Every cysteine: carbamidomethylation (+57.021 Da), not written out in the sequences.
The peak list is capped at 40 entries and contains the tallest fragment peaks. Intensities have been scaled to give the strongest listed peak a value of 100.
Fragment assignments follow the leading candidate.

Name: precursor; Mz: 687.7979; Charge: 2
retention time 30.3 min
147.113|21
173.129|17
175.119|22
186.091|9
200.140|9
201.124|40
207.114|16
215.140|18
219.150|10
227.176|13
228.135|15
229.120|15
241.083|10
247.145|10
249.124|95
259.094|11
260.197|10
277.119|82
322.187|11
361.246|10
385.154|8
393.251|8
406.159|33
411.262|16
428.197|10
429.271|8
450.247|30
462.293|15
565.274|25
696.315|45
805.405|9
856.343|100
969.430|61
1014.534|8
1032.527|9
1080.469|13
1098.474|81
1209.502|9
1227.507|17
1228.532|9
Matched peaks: y(1) +R 175.119; y(2) +F 322.187; y(3) +Q 450.247; y(4) +D 565.274; y(5) +M 696.315; y(6) +C 856.343; y(7) +L 969.430; y(8) +E 1098.474; y(9) +E 1227.507; b(2) +FE 277.119; b(3) +E 406.159; y(8)-H2O 1080.469; y(9)-H2O 1209.502; a(2) 249.124; internal EE-H2O 241.083; internal EE 259.094
Peptide candidates:
1) FEELCMDQFR: 99%
Backbone bonds with an ion: 9 of 9
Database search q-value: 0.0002
Precursor neutral mass: 1373.581 Da

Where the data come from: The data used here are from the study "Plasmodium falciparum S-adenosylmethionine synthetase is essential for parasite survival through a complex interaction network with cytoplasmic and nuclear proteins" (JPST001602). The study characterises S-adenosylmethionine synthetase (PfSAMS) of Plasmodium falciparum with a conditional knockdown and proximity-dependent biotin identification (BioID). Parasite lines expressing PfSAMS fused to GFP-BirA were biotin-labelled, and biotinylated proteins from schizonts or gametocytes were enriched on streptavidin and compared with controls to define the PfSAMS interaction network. Sample conditions: organism: Plasmodium falciparum; strain: NF54; extract: streptavidin pull-down of biotinylated proteins; method: nanoLC-MS/MS Orbitrap Exploris 480 DDA positive mode. Protease: trypsin. The fragmentation method was HCD.